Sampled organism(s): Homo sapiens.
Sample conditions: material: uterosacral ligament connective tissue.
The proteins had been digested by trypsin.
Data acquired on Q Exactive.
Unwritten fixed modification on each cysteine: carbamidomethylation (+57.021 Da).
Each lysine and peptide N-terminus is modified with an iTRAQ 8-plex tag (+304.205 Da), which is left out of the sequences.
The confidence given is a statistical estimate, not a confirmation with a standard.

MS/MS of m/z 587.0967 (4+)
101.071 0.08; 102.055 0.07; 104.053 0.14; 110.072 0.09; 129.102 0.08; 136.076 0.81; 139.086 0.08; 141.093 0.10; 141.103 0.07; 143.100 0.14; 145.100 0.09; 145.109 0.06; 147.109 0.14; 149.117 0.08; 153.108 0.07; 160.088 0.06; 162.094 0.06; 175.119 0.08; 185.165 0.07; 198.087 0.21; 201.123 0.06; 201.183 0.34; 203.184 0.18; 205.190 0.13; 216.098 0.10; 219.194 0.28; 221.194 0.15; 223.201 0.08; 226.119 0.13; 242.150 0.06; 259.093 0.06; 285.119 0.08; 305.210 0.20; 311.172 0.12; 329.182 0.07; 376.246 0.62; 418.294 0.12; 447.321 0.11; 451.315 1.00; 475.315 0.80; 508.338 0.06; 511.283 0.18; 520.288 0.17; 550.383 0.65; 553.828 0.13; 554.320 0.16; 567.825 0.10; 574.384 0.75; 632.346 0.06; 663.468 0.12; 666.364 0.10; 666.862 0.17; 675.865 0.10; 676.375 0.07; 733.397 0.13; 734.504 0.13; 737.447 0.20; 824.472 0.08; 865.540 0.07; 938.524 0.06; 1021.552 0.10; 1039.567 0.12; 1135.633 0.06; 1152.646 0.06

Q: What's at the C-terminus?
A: The residue is lysine (K).

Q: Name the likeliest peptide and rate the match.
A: {"AVVYSNTIQSIMAIVK": "99%"}

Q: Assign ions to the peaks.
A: y1+ (451.315), y2+ (550.383), y3+ (663.468), y4+ (734.504), y5+ (865.540), b1+ (376.246), b2+ (475.315), b3+ (574.384), b4+ (737.447), b5+ (824.472), b6+ (938.524), b7+ (1039.567), b8+ (1152.646), b7-H2O+ (1021.552), b8-NH3+ (1135.633), a2+ (447.321), internal-NT-H2O (198.087), internal-SI (201.123), internal-NT (216.098), internal-IQ (242.150), internal-NTI-H2O (311.172), internal-NTI (329.182), immonium Q (101.071), immonium M (104.053), immonium Y (136.076), whole tag (305.210)